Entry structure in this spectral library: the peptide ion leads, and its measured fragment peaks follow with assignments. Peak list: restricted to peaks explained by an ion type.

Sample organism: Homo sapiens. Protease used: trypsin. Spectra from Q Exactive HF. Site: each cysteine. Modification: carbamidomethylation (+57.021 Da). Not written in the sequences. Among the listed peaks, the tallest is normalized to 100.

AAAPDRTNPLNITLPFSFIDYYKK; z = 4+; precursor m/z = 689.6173
1420.760[8] "y11+"
1307.664[81] "y10+"
1210.601[9] "y9+"
1063.528[26] "y8+"
976.517[8] "y7+"
829.452[9] "y6+"
797.391[57] "b8+"
769.397[8] "a8+"
716.357[9] "y5+"
707.344[7] "internal PFSFID"
698.355[7] "y5-H2O+"
654.336[36] "y10++"
601.333[12] "y4+"
584.281[27] "internal PDRTN"
438.271[9] "y3+"
399.198[9] "b8++"
332.161[6] "internal PFS"
329.181[8] "internal NIT"
311.173[47] "b4+"
275.206[8] "y2+"
245.127[24] "internal PF"
228.134[33] "internal LN"
217.134[29] "internal PF-CO"
214.119[21] "b3+"
200.139[30] "internal LN-CO"
169.097[13] "internal AP"
143.081[100] "b2+"
130.087[6] "y1-NH3+"
129.102[27] "y1-H2O+"
120.081[26] "Imm-F"
115.087[64] "a2+"
Estimated confidence: 0.99

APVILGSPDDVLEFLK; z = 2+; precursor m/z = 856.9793
1445.783[6] "y13+"
1332.718[27] "y12+"
1219.621[57] "y11+"
1202.573[6] "y11-NH3+"
1162.592[8] "y10+"
1075.563[29] "y9+"
748.457[6] "y6+"
649.386[16] "y5+"
540.266[5] "internal PDDVL"
536.307[17] "y4+"
494.338[7] "b5+"
466.338[17] "a5+"
427.183[6] "internal PDDV"
423.297[5] "internal PVIL"
407.266[15] "y3+"
381.251[54] "b4+"
353.255[37] "a4+"
328.114[5] "internal PDD"
310.213[38] "internal PVI"
268.166[100] "b3+"
250.156[8] "b3-H2O+"
243.135[4] "internal LE"
240.169[4] "a3+"
197.129[45] "internal PV"
169.133[30] "internal PV-CO"
169.097[63] "b2+"
147.113[15] "y1+"
141.102[27] "a2+"
130.087[6] "y1-NH3+"
129.103[8] "y1-H2O+"
120.081[15] "Imm-F"
Estimated confidence: 0.99

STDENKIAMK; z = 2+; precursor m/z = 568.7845
948.486[78] "y8+"
859.432[20] "b8+"
833.448[42] "y7+"
788.385[14] "b7+"
704.404[14] "y6+"
675.286[11] "b6+"
525.273[16] "y9++"
474.746[18] "y8++"
462.275[13] "y4+"
408.223[17] "y7-H2O++"
349.190[43] "y3+"
304.114[17] "b3+"
286.104[18] "b3-H2O+"
278.152[26] "y2+"
243.145[13] "internal NK"
217.083[15] "internal TD"
189.087[40] "b2+"
171.076[44] "b2-H2O+"
161.092[67] "a2+"
147.113[96] "y1+"
130.087[66] "y1-NH3+"
129.102[100] "y1-H2O+"
Estimated confidence: 0.99

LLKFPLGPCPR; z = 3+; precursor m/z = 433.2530
796.414[26] "y7+"
699.371[12] "y6+"
586.280[100] "y5+"
529.254[58] "y4+"
502.341[21] "b4+"
265.129[25] "y4++"
199.180[21] "a2+"
175.118[13] "y1+"
120.081[47] "Imm-F"
Estimated confidence: 0.99

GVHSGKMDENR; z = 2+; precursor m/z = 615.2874
936.414[59] "y8+"
849.390[17] "y7+"
664.265[16] "y5+"
537.244[39] "y9++"
528.233[18] "b10++"
294.153[12] "b3+"
289.162[12] "y2+"
276.145[22] "b3-H2O+"
225.098[16] "internal HS"
175.120[9] "y1+"
129.102[49] "a2+"
110.072[100] "Imm-H"
Estimated confidence: 0.99

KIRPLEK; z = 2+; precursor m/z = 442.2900
755.479[32] "y6+"
737.464[33] "b6+"
720.442[5] "b6-NH3+"
642.385[19] "y5+"
433.774[20] "p-NH3++"
398.285[8] "b3+"
360.723[4] "b6-NH3++"
258.144[26] "y2-H2O+"
147.113[50] "y1+"
130.086[56] "y1-NH3+"
129.102[100] "y1-H2O+"
112.087[6] "Imm-R-NH3"
102.055[16] "Imm-E"
Estimated confidence: 0.85